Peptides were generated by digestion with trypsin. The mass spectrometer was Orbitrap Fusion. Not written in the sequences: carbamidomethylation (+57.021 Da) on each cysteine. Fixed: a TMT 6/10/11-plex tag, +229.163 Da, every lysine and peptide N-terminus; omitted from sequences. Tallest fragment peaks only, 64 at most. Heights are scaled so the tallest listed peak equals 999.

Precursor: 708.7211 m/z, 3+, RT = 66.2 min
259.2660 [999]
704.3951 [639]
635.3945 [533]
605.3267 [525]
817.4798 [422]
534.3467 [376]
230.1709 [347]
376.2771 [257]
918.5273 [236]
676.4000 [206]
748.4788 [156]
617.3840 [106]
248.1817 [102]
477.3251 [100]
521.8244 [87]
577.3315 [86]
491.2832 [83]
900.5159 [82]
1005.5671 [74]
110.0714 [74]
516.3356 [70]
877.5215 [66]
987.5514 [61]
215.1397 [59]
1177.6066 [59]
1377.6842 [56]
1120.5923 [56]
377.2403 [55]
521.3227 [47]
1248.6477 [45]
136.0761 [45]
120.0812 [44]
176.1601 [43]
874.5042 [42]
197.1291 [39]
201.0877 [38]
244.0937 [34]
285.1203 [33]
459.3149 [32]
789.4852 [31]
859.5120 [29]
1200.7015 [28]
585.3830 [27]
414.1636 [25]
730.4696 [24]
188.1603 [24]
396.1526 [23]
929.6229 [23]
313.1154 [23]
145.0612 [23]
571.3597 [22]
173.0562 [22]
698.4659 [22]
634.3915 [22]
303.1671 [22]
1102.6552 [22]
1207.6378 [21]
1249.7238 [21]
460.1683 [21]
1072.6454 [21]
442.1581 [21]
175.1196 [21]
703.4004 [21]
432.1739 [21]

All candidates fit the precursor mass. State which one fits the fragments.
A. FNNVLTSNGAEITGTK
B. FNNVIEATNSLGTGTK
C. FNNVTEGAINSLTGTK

Choose A, FNNVLTSNGAEITGTK.

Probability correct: 90%
Identified fragments: y1 +K (376.2771); y2 +T (477.3251); y3 +G (534.3467); y4 +T (635.3945); y5 +I (748.4788); y6 +E (877.5215); b1 +F (377.2403); b2 +N (491.2832); b3 +N (605.3267); b4 +V (704.3951); b5 +L (817.4798); b6 +T (918.5273); b7 +S (1005.5671); y2-H2O (459.3149); y3-H2O (516.3356); y4-H2O (617.3840); y5-H2O (730.4696); y6-H2O (859.5120); b6-H2O (900.5159); b7-H2O (987.5514); a3 (577.3315); a4 (676.4000); a5 (789.4852); int(LT-H2O) (197.1291); int(AE) (201.0877); int(LT) (215.1397); Imm-F (120.0812); cleaved tag (230.1709)